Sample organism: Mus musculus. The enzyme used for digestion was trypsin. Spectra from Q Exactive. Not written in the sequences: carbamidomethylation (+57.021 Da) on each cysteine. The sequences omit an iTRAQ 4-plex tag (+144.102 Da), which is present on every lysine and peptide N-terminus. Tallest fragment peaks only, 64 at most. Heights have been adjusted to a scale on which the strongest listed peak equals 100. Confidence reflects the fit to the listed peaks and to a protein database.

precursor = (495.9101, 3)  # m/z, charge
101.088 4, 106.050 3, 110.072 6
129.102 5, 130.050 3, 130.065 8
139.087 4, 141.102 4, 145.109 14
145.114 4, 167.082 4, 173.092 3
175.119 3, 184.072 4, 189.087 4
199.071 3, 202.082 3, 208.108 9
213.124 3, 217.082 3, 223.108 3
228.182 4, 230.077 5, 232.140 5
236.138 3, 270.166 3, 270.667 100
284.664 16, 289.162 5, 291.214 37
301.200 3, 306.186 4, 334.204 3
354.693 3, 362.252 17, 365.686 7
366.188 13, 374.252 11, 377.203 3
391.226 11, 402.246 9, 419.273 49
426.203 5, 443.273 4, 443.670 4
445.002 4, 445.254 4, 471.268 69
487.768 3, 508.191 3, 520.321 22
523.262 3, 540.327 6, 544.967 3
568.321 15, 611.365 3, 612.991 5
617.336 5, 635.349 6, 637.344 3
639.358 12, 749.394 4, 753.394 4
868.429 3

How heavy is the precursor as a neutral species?
Taking the proton mass 1.00728 off the m/z and then multiplying by 3 gives 1484.708 Da.

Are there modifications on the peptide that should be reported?
Yes, list phosphorylation on S4.

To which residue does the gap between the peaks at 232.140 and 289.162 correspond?
Observed 57.022, residue mass 57.021, matched to glycine (G).

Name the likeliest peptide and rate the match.
SGLS(ph)PANDTGAK - 0.99

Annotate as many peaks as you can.
mz,ion
291.214,y(1)
362.252,y(2)
419.273,y(3)
520.321,y(4)
635.349,y(5)
749.394,y(6)
232.140,b(1)
289.162,b(2)
402.246,b(3)
617.336,y(5)-H2O
471.268,b(4)-H3PO4
568.321,b(5)-H3PO4
639.358,b(6)-H3PO4
753.394,b(7)-H3PO4
868.429,b(8)-H3PO4
374.252,a(3)
189.087,internal-DT-CO
199.071,internal-DT-H2O
202.082,internal-ND-CO
217.082,internal-DT
230.077,internal-ND
145.109,intact tag

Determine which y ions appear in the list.
y1, y2, y3, y4, y5 and y6.

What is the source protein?
Glycylpeptide N-tetradecanoyltransferase 1 (Nmt1, O70310), residues 44 to 55.

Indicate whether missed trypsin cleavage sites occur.
The peptide contains none.

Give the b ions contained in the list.
b1, b2 and b3.